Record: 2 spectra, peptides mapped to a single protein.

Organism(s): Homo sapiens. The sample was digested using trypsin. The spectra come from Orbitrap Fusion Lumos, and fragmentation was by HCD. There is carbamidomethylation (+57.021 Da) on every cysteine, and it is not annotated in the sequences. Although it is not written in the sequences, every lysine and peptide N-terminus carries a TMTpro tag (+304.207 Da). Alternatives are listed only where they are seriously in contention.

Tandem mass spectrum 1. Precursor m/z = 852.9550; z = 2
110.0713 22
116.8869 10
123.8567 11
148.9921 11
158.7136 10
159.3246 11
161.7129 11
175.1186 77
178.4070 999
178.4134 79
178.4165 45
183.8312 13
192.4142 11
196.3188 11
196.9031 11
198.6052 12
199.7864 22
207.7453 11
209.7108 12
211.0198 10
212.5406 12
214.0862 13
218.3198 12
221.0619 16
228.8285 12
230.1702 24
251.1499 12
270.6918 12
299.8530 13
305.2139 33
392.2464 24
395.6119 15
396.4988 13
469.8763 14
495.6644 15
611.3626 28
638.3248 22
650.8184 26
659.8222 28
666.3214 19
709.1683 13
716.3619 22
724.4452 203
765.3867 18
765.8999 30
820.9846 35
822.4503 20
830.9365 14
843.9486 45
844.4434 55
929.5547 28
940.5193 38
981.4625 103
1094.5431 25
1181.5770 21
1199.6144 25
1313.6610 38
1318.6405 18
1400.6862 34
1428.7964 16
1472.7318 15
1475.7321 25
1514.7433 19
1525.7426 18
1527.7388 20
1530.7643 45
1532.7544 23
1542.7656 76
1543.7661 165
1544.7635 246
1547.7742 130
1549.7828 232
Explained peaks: y6 724.4452; b6 981.4625; y1 175.1186; parent-17^2+ 844.4434; parent-18^2+ 843.9486; y11 1313.6610; y8 940.5193; cleaved tag 305.2139; b11^2+ 765.8999; y5 611.3626; b9^2+ 659.8222; b9-18^2+ 650.8184; y10 1199.6144; b7 1094.5431; b1 392.2464; b10^2+ 716.3619; a3 638.3248; Imm-H 110.0713; b8 1181.5770; y7-17 822.4503; b3 666.3214; b9 1318.6405; b4 765.3867
Top hit: SNCVTDISHLVR - 99%

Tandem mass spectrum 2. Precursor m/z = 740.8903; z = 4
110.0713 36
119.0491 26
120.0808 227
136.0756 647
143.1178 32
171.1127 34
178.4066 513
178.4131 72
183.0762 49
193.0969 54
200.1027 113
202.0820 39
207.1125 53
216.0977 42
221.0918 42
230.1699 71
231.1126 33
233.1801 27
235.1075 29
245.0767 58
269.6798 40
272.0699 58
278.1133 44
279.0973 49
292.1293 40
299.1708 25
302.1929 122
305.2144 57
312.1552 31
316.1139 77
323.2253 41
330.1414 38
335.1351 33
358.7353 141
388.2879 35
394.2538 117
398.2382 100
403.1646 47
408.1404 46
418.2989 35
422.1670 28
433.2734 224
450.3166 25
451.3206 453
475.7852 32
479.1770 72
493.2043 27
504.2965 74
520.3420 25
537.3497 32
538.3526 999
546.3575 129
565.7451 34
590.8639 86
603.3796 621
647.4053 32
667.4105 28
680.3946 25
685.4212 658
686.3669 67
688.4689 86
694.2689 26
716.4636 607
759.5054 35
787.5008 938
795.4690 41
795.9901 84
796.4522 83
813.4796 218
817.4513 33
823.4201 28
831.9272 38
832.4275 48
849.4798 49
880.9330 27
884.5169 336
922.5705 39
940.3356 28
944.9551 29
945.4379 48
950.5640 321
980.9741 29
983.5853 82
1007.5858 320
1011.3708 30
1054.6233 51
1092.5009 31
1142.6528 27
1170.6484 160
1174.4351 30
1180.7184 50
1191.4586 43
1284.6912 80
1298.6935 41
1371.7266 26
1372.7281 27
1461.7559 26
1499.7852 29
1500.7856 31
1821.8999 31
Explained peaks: y2 538.3526; b5 787.5008; y3 685.4212; Imm-Y 136.0756; b3 603.3796; b4 716.4636; y1 451.3206; y5 884.5169; b6 950.5640; b7 1007.5858; Imm-F 120.0808; b1 433.2734; y4 813.4796; b8 1170.6484; b2 546.3575; internal AQ 200.1027; y4-18^2+ 398.2382; a4 688.4689; y4-17 796.4522; y6 983.5853; b9 1284.6912; internal DEA 316.1139; internal YDEA 479.1770; internal DE 245.0767; cleaved tag 305.2144; internal YG-28 193.0969; internal AY-28 207.1125; y7 1054.6233; internal YD 279.0973; internal YDE 408.1404; internal YN 278.1133; internal SQ 216.0977; internal YG 221.0918; y9 1298.6935; y4-18 795.4690; y2^2+ 269.6798; internal QY 292.1293; a6 922.5705; internal NS 202.0820; internal NSQ 330.1414; a5 759.5054; internal LG 171.1127; internal GYN 335.1351; internal LG-28 143.1178; b11 isotope 1500.7856; b11 1499.7852; internal AY 235.1075; y3-18 667.4105; internal GYNS 422.1670; b10 isotope 1372.7281; a8 1142.6528; internal YNSQ 493.2043; y10 1461.7559; b10 1371.7266; y2-18 520.3420; internal VAQ 299.1708
Top hit: QLGLAYGYNSQYDEAVAQFSK - 99%

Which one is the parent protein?
Nuclear autoantigenic sperm protein (NASP, P49321).

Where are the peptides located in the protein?
QLGLAYGYNSQYDEAVAQFSK (589-609), SNCVTDISHLVR (706-717).

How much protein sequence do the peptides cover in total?
33 of its 788 residues (4%).